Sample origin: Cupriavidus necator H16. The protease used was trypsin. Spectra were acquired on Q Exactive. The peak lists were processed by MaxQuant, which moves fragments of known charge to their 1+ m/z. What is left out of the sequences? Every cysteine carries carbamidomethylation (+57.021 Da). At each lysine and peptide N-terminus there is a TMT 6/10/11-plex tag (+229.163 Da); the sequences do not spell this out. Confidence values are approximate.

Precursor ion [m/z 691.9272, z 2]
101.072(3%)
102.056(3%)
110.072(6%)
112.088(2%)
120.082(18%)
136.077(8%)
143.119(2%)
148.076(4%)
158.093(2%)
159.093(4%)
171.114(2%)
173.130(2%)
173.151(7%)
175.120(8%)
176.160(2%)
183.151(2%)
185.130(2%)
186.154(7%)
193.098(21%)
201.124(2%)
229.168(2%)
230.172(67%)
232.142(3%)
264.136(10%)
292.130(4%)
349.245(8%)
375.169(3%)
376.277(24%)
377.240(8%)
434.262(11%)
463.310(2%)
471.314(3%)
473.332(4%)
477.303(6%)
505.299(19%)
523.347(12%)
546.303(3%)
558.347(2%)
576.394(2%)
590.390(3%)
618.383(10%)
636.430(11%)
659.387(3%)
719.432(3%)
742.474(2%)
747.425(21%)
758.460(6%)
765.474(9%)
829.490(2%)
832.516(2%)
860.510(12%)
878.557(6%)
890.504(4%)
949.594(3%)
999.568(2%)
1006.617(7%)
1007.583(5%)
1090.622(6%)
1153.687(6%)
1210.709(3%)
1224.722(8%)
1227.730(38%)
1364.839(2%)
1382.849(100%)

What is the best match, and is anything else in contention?
FGAIELFK (almost certain, 99%)

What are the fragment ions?
376.277 y1; 523.347 y2; 636.430 y3; 765.474 y4; 878.557 y5; 949.594 y6; 1006.617 y7; 377.240 b1; 434.262 b2; 505.299 b3; 618.383 b4; 747.425 b5; 860.510 b6; 1007.583 b7; 349.245 a1; 477.303 a3; 590.390 a4; 719.432 a5; 832.516 a6; 1382.849 p; 102.056 imm E; 120.082 imm F; 230.172 intact tag